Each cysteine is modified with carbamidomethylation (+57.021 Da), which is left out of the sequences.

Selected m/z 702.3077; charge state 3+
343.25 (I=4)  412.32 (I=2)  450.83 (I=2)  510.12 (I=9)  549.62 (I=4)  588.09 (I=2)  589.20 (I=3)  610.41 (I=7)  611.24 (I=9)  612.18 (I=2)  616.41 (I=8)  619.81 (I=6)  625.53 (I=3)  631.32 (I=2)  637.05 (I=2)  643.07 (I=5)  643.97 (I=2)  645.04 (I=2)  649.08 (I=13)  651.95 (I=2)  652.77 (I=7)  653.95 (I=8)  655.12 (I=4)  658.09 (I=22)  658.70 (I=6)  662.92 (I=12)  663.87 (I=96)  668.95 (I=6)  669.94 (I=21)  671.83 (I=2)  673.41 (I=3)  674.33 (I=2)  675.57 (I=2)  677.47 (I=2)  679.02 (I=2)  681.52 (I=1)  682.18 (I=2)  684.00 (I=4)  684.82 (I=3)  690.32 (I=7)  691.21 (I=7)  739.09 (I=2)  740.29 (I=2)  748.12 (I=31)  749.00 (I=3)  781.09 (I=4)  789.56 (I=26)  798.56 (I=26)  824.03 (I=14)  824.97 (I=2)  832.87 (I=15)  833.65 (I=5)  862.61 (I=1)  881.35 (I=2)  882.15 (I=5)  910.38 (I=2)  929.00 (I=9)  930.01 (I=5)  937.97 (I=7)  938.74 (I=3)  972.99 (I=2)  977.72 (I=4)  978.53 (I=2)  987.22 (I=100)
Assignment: HQPLHSLSS[Phospho]QEGLTS[Phospho]PIN
Estimated confidence: 65%
Other contenders: HQPLHSLS[Phospho]SQEGLTS[Phospho]PIN - 25%
Measured neutral mass: 2103.901 Da
What each peak is (top candidate):
343.25 (I=4) [y3+]  412.32 (I=2) [unknown]  450.83 (I=2) [unknown]  510.12 (I=9) [y4+]  549.62 (I=4) [b10-H3PO4++]  588.09 (I=2) [unknown]  589.20 (I=3) [unknown]  610.41 (I=7) [unknown]  611.24 (I=9) [y5+]  612.18 (I=2) [y5+ iso1]  616.41 (I=8) [unknown]  619.81 (I=6) [unknown]  625.53 (I=3) [unknown]  631.32 (I=2) [unknown]  637.05 (I=2) [unknown]  643.07 (I=5) [unknown]  643.97 (I=2) [unknown]  645.04 (I=2) [unknown]  649.08 (I=13) [unknown]  651.95 (I=2) [unknown]  652.77 (I=7) [unknown]  653.95 (I=8) [b11-H2O++]  655.12 (I=4) [unknown]  658.09 (I=22) [unknown]  658.70 (I=6) [unknown]  662.92 (I=12) [b11++]  663.87 (I=96) [unknown]  668.95 (I=6) [unknown]  669.94 (I=21) [precursor-H3PO4+++]  671.83 (I=2) [unknown]  673.41 (I=3) [unknown]  674.33 (I=2) [unknown]  675.57 (I=2) [unknown]  677.47 (I=2) [unknown]  679.02 (I=2) [unknown]  681.52 (I=1) [unknown]  682.18 (I=2) [unknown]  684.00 (I=4) [unknown]  684.82 (I=3) [unknown]  690.32 (I=7) [unknown]  691.21 (I=7) [unknown]  739.09 (I=2) [unknown]  740.29 (I=2) [unknown]  748.12 (I=31) [b13++]  749.00 (I=3) [unknown]  781.09 (I=4) [unknown]  789.56 (I=26) [b14-H2O++]  798.56 (I=26) [b14++]  824.03 (I=14) [unknown]  824.97 (I=2) [unknown]  832.87 (I=15) [b15-H3PO4++]  833.65 (I=5) [unknown]  862.61 (I=1) [unknown]  881.35 (I=2) [unknown]  882.15 (I=5) [unknown]  910.38 (I=2) [unknown]  929.00 (I=9) [unknown]  930.01 (I=5) [unknown]  937.97 (I=7) [b17-H3PO4++]  938.74 (I=3) [unknown]  972.99 (I=2) [unknown]  977.72 (I=4) [unknown]  978.53 (I=2) [unknown]  987.22 (I=100) [b17++]

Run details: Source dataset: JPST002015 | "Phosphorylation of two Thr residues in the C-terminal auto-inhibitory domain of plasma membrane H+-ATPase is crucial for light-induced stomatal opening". The biological material was derived from Arabidopsis thaliana. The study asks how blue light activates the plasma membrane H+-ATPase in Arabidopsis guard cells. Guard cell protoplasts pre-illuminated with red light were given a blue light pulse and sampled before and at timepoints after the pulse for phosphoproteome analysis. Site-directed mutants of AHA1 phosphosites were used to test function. Proteins were digested with trypsin. Instrument used: LTQ Orbitrap. Low-resolution MS/MS; allow 0.5 m/z on fragment masses.